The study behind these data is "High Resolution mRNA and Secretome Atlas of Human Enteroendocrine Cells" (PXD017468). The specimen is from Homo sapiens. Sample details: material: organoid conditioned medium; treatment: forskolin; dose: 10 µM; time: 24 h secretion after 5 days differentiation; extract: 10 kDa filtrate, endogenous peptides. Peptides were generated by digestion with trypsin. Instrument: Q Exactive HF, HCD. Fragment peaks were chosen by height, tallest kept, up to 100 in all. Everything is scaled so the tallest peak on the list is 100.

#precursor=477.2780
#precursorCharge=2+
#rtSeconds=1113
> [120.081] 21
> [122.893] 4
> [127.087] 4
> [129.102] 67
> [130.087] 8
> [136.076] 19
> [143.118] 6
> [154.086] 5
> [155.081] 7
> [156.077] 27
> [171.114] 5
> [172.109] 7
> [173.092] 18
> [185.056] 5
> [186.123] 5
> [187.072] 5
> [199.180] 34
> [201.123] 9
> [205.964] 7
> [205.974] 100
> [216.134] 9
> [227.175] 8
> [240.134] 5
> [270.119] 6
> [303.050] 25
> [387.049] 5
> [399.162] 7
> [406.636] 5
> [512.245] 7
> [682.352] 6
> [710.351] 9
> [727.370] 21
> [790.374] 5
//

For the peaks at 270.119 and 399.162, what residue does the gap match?
The observed gap, 129.043, agrees with the residue mass of glutamate (E), 129.043.

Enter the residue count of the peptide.
It has 8 residues.

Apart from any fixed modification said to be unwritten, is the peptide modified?
Negative.

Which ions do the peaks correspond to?
156.08 y1 | 199.18 a2 | 227.18 b2 | 270.12 y2 | 399.16 y3 | 512.25 y4 | 710.35 y6-17 | 727.37 y6

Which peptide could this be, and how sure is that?
IISKIENH, 0.99

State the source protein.
Pyruvate kinase PKM (PKM, P14618), residues 267 to 274; it is shared, with other genes numbering 1.

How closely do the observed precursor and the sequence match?
The calculated value is m/z 477.2744, and the resulting error is +7.6 ppm.

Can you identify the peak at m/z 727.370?
The signal at m/z 727.370 is annotated y6: the last 6 residues (SKIENH), charge 1+.